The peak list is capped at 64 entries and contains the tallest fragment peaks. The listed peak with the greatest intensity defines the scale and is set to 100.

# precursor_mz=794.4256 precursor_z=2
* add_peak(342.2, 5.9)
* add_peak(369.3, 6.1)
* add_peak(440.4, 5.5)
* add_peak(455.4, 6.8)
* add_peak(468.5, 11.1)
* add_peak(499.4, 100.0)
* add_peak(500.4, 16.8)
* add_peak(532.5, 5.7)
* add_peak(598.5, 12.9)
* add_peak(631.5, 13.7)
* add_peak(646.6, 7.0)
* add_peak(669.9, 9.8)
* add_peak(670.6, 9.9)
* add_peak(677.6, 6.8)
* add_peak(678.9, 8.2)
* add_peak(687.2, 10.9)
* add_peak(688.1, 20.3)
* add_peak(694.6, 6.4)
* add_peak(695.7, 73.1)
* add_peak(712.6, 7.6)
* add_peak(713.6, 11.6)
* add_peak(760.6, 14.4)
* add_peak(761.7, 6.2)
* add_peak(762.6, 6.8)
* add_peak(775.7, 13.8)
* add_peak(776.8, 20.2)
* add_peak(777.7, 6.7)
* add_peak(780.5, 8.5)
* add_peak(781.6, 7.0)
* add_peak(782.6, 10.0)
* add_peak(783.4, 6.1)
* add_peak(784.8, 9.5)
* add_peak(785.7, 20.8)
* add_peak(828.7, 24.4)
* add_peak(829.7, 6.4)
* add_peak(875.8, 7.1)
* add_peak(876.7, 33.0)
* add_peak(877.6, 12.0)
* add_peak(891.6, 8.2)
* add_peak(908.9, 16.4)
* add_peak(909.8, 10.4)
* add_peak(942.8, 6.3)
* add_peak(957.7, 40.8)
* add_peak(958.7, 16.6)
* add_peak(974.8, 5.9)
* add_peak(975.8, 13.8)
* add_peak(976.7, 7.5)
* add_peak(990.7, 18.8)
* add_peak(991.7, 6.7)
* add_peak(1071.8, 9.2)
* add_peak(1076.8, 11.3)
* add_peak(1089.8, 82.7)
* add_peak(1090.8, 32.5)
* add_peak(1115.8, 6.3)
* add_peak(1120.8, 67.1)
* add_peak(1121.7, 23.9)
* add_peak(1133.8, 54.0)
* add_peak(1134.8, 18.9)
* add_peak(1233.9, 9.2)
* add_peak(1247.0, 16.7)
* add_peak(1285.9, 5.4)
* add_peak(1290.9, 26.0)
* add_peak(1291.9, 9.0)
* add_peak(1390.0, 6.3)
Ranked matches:
#1 VVVGLYEDDVPVGAR: 99%
PTMs: none
Formula: C71H114N18O23
Monoisotopic mass: 1586.8304 Da
Intensity explained: 62%
Labelled peaks:
499.4: y5
1089.8: b10
695.7: y13(2+)
1120.8: y10
957.7: y9
1090.8: b10 isotope
1290.9: y12
828.7: y8
1121.7: y10 isotope
785.7: p-H2O(2+)
990.7: b9
500.4: y5 isotope
958.7: y9 isotope
760.6: b7
631.5: b6
598.5: y6
713.6: y7
468.5: b5
1071.8: b10-H2O
1233.9: y11
1291.9: y12 isotope
875.8: b8
991.7: b9 isotope
829.7: y8 isotope
1390.0: y13
761.7: b7 isotope
440.4: a5
1285.9: b12

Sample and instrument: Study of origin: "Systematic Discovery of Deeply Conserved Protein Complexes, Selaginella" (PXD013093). This one is from Selaginella moellendorffii. Sample conditions: run type: fraction series; material: green tissue; extract: native protein extract, size exclusion chromatography; fraction: SEC fraction 26. The sample was digested using trypsin. MS instrument: Orbitrap Fusion Lumos. Low-resolution MS/MS; allow 0.5 m/z on fragment masses.